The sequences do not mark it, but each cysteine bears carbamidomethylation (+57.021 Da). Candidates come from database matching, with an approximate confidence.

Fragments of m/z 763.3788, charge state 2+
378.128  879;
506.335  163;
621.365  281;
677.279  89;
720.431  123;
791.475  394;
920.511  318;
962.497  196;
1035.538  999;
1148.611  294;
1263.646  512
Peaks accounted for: 506.335 y4; 621.365 y5 +D; 720.431 y6 +V; 791.475 y7 +A; 920.511 y8 +E; 1035.538 y9 +D; 1148.611 y10 +L; 1263.646 y11 +D; 378.128 b3 +FDD
Assignment: FDDLDEAVDFLVK
Confidence: 0.99
PTMs: none
Chemical formula: C70H104N14O24
Calculated monoisotopic mass: 1524.7348 Da
Explained intensity: 93%
Neutral mass: 1524.743 Da

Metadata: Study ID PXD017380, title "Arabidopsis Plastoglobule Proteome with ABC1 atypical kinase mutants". Sampled organism(s): Arabidopsis thaliana. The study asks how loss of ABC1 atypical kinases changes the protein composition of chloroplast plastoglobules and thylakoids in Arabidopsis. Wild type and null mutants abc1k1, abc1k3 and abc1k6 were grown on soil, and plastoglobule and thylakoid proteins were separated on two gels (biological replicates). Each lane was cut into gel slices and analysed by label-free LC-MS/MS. Conditions of this sample: strain: Col-0; time: 2.5 weeks growth; medium: soil, 16 hour photoperiod. Protease for the digest: trypsin. Acquired on Q Exactive.